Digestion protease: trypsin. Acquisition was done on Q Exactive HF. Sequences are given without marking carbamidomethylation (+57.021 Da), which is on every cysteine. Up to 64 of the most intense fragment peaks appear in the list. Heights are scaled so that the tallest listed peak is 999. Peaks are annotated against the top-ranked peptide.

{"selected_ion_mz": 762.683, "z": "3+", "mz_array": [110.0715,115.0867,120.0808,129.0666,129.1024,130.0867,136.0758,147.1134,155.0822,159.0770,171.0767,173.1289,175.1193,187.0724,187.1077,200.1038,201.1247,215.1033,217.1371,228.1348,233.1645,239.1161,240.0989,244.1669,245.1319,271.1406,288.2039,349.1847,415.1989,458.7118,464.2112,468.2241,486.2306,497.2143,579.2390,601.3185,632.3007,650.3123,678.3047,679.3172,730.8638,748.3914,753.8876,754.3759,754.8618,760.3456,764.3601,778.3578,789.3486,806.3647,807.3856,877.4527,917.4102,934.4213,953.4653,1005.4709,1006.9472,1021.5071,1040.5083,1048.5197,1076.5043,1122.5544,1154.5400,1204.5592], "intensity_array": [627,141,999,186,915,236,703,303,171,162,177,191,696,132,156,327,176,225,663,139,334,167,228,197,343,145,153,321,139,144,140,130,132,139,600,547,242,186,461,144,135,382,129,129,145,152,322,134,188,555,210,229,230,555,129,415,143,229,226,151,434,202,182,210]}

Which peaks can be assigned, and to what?
| m/z | ion |
|---|---|
| 175.12 | y1 +R |
| 349.18 | y3 +SS |
| 464.21 | y4 +D |
| 579.24 | y5 +S(fo) |
| 678.30 | y6 +V |
| 806.36 | y7 +Q |
| 934.42 | y8 +Q |
| 1005.47 | y9 +A |
| 1076.50 | y10 +A |
| 1204.56 | y11 +Q |
| 245.13 | b2 +ML |
| 789.35 | y7-NH3 |
| 917.41 | y8-NH3 |
| 458.71 | y8-H2O++ |
| 415.20 | b4-H2O |
| 217.14 | a2 |
| 271.14 | AQA internal |
| 136.08 | immonium Y |

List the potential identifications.
MLSTAYEQSAQAAQQVS(fo)DSSR
ID confidence: good, 90%

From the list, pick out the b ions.
b2.